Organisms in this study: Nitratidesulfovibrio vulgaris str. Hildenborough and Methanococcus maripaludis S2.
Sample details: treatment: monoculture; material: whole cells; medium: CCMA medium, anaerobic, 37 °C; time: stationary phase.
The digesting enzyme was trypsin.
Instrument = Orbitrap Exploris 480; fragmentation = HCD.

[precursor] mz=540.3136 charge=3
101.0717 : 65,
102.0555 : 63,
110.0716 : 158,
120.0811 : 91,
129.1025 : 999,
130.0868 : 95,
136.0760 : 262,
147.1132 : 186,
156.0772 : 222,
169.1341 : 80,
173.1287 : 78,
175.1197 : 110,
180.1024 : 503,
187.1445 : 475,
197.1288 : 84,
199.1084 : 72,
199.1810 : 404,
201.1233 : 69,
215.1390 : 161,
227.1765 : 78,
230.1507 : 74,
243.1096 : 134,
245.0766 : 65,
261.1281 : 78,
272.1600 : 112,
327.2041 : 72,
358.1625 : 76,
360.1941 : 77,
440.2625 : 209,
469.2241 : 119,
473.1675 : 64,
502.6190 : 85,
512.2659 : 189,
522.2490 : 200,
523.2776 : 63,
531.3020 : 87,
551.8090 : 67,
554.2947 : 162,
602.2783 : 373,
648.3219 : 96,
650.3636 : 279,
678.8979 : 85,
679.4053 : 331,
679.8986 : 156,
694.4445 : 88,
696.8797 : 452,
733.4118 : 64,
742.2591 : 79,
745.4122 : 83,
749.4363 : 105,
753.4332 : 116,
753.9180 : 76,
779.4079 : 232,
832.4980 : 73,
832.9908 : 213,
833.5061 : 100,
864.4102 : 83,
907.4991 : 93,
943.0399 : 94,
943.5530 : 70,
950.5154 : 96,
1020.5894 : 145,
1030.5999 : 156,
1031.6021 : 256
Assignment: IIDELKKPQPTISH
ID confidence: almost certain
Mods: none | Theoretical neutral mass: 1617.9090 Da | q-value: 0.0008 | Protein match: ArsR family transcriptional regulator (MMP1442, Q6LXB0) | Species: Methanococcus maripaludis | Neutral mass: 1617.919 Da | Specificity: one end was not made by the enzyme
Identified fragments: 156.0772 [y1]; 243.1096 [y2]; 554.2947 [y5]; 779.4079 [y7]; 907.4991 [y8]; 696.8797 [y12^2]; 502.6190 [y13^3]; 227.1765 [b2]; 199.1810 [a2]; 358.1625 [int(IDE)]; 101.0717 [Q immonium]; 102.0555 [E immonium]; 110.0716 [H immonium]